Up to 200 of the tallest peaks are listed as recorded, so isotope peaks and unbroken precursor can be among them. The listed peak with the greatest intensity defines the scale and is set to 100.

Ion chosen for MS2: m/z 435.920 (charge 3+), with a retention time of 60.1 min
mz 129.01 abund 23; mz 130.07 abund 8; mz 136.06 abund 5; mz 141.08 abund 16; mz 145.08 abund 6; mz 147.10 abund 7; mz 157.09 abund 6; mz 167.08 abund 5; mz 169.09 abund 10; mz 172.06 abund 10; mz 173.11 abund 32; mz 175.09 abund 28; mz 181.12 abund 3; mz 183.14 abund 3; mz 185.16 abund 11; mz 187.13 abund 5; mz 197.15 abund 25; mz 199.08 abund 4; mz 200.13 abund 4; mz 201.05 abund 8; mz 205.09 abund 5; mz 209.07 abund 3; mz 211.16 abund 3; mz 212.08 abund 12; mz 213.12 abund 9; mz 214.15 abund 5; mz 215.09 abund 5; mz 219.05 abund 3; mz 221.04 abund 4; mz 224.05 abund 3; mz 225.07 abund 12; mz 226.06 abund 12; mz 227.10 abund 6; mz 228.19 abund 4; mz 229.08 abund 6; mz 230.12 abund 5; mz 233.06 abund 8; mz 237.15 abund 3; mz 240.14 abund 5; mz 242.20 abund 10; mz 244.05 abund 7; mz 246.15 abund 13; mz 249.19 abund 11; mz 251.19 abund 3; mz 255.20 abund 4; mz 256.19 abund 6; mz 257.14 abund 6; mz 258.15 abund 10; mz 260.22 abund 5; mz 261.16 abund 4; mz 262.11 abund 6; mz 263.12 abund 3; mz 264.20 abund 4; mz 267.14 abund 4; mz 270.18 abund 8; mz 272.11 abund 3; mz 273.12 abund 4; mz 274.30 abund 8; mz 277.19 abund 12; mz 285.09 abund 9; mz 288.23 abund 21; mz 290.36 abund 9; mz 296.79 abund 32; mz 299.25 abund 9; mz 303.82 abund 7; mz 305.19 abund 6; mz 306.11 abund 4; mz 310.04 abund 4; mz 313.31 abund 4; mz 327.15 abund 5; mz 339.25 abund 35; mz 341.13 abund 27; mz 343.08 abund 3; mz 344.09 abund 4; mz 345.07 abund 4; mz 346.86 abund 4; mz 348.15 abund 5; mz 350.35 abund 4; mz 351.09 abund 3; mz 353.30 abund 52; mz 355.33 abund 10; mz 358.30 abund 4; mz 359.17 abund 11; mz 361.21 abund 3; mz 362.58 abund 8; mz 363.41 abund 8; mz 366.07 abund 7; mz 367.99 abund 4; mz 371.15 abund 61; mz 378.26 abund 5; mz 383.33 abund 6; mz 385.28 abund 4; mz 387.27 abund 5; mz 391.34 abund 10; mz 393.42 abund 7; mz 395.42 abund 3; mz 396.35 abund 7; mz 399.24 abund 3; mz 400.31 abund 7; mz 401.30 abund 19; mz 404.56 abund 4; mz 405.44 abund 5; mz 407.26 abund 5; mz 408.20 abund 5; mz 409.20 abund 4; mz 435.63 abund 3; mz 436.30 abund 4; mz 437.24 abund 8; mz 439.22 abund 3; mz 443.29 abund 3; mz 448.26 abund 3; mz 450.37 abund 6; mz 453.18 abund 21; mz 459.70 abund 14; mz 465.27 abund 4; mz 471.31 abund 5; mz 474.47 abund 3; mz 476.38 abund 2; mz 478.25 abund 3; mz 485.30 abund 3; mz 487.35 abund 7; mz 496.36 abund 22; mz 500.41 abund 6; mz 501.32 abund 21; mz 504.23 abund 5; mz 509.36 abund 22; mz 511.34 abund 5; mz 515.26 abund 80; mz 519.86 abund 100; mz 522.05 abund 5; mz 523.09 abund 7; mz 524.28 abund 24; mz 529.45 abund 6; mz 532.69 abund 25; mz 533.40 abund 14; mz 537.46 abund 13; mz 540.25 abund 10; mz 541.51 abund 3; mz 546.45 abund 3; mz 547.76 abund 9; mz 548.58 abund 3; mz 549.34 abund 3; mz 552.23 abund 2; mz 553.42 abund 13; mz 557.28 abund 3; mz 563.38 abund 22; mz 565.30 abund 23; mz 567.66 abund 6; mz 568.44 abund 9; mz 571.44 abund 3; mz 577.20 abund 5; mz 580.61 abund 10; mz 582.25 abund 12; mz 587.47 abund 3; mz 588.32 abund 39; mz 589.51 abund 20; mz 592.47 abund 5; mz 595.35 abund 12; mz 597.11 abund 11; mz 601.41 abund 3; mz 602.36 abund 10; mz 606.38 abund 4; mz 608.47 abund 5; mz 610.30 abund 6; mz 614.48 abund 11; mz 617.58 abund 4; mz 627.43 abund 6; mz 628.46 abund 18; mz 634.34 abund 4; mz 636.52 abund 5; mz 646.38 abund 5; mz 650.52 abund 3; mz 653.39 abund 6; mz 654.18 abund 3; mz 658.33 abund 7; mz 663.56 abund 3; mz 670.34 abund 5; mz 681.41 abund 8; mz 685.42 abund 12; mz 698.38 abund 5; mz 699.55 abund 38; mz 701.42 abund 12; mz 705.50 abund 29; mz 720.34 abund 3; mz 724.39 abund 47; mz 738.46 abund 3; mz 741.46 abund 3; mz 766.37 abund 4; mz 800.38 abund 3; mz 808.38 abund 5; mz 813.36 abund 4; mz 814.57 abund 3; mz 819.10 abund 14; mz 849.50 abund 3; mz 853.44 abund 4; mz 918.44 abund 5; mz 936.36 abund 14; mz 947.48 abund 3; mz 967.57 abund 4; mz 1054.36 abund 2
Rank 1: KLPNEPMHVIK
P(correct): 0.99
PTMs: none
Chemical formula: C59H100N16O15S
Backbone bonds with an ion: 9 of 10
Stretches of unproven order: K1-L2
Explained peaks: 129.01 y1-H2O | 147.10 y1 | 225.07 b2-NH3 | 242.20 b2 or y2-H2O | 260.22 y2 | 339.25 b3 | 359.17 y3 | 453.18 b4 | 496.36 y4 | 515.26 b9-H2O²⁺ or b9-NH3²⁺ | 532.69 y9²⁺ | 580.61 b10²⁺ or y10-H2O²⁺ | 582.25 b5 | 627.43 y5 | 724.39 y6 | 853.44 y7 | 947.48 b8 | 967.57 y8

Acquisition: Origin (species): Leishmania donovani. The sample: strain: HU3; material: promastigote cells; time: mid-logarithmic growth phase; medium: RPMI with 10% fetal bovine serum and hemin. Enzyme used for proteolysis: trypsin. Spectra from LTQ Orbitrap Velos. Fragment m/z values are accurate only to about 0.5.